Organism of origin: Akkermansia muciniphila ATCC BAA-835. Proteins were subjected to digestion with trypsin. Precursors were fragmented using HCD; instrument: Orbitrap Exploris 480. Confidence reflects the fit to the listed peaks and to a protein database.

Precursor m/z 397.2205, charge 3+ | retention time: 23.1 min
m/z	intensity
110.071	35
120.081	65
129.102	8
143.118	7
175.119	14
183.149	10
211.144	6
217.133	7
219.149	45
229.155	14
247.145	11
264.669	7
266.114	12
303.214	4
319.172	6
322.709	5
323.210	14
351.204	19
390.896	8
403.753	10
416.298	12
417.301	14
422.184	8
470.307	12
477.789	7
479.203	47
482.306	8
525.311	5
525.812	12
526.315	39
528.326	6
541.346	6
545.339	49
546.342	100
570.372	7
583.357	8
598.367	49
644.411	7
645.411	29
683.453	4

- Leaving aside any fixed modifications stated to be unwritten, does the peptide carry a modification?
  No, none to report.

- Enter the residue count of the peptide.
  It contains 12 residues.

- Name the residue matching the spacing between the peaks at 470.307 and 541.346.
  Between the peaks lies a gap of 71.039, matching alanine (A), for which the residue mass is 71.037.

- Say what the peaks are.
  598.367	b6
479.203	y5
175.119	y1
470.307	b4
422.184	y4
570.372	a6
541.346	b5
319.172	y3

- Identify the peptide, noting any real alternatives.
  RLSLAGIGCGSR (prob. 99%)

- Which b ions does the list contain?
  b4, b5 and b6.

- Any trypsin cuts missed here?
  Cleavage did not occur after R1; the total is 1.